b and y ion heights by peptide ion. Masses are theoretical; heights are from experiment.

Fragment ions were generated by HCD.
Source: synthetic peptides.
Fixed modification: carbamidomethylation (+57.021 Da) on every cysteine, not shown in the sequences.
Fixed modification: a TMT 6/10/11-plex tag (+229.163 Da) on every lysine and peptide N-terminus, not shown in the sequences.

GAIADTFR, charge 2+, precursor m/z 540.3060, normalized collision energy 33
175.119 430 y1
287.192 60 b1
322.187 50 y2
358.229 110 b2
423.235 999 y3
471.313 130 b3
538.262 20 y4
542.350 100 b4
609.299 30 y5
657.377 589 b5
722.383 20 y6
758.425 130 b6
793.420 20 y7
905.493 50 b7

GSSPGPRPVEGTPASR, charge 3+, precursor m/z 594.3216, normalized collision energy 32
175.119 376 y1
215.624 18 y4 2+
262.151 18 y2
287.192 27 b1
374.224 46 b2
430.241 110 y4
434.746 917 b7 2+
457.241 183 y9 2+
461.256 293 b3
531.289 27 y5
532.806 46 b9 2+
583.817 55 y11 2+
588.310 999 y6
597.327 330 b10 2+
612.328 18 y12 2+
615.330 348 b5
625.838 82 b11 2+
660.855 137 y13 2+
676.362 641 b12 2+
704.371 46 y14 2+
717.353 183 y7
724.888 18 b13 2+
747.887 46 y15 2+
760.407 339 b14 2+
803.923 358 b15 2+
816.421 55 y8
913.474 559 y9

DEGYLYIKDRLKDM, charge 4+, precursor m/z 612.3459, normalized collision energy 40
150.058 51 y1
345.197 372 b1
446.268 694 y5 2+
474.240 237 b2
503.781 85 y6 2+
531.261 762 b3
547.325 186 y9 3+
571.319 85 b10 3+
585.020 135 y10 3+
622.343 169 y3
658.381 271 y12 3+
682.410 169 y7 2+
694.325 999 b4
701.396 406 y13 3+
720.911 85 b8 2+
735.427 237 y4
738.952 119 y8 2+
778.424 457 b9 2+
807.409 525 b5
820.484 237 y9 2+
970.472 169 b6

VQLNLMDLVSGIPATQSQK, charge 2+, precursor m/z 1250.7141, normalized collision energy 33
329.239 140 b1
376.276 140 y1
457.297 203 b2
504.334 62 y2
570.381 156 b3
591.366 172 y3
684.424 203 b4
719.425 94 y4
797.508 172 b5
820.473 62 y5
928.549 125 b6
988.562 999 y7
1043.576 375 b7
1156.660 172 b8
1158.668 156 y9
1245.700 234 y10
1255.728 234 b9
1342.760 47 b10
1344.768 78 y11
1399.782 109 b11
1457.853 94 y12
1512.866 156 b12
1703.920 31 y14

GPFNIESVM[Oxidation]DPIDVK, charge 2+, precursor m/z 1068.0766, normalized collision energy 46
287.192 689 b1
376.276 689 y1
384.244 100 b2
475.344 819 y2
531.313 260 b3
590.371 180 y3
645.356 999 b4
703.455 30 y4
758.440 190 b5
800.508 220 y5
887.482 200 b6
915.535 10 y6
974.514 120 b7
1073.583 20 b8